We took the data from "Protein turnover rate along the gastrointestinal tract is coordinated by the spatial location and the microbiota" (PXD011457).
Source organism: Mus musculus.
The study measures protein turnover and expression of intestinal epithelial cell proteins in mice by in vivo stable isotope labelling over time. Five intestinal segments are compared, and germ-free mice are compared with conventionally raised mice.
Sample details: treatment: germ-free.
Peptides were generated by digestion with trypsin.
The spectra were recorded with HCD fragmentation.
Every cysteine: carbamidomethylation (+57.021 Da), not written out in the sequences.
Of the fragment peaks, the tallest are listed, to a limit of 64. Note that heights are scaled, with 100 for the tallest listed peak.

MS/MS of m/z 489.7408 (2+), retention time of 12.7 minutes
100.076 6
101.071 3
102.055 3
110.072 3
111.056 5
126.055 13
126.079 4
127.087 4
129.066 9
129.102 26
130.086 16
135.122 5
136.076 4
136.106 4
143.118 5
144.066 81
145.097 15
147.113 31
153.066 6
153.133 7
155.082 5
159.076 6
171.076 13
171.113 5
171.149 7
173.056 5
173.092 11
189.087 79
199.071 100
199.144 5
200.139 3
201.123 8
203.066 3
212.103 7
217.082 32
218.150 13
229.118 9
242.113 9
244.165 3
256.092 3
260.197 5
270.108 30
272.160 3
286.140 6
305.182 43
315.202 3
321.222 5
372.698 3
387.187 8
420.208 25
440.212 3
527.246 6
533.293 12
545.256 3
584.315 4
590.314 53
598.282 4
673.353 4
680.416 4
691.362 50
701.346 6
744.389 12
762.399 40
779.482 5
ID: DTATGLDSAK, 99%
Chemical formula: C39H67N11O18; Theoretical neutral mass: 977.4666 Da; Bonds covered: 8 of 9; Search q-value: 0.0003; From protein: Aminopeptidase NAALADL1 (Naaladl1, Q7M758); Residues: 94-103; Measured neutral mass: 977.467 Da; Order not shown by the fragments: D1-T2
Peaks accounted for:
  147.113 y1
  218.150 y2
  305.182 y3
  420.208 y4
  533.293 y5
  590.314 y6
  691.362 y7
  762.399 y8
  217.082 b2
  129.102 y1-H2O
  130.086 y1-NH3
  200.139 y2-H2O
  201.123 y2-NH3
  673.353 y7-H2O
  744.389 y8-H2O
  372.698 y8-H2O^2
  199.071 b2-H2O
  270.108 b3-H2O
  189.087 a2
  143.118 int. GL-CO
  145.097 int. TA-CO
  155.082 int. TA-H2O
  159.076 int. TG
  171.113 int. GL
  173.092 int. TA
  203.066 int. DS
  229.118 int. LD
  272.160 int. TGL
  286.140 int. GLD
  387.187 int. TGLD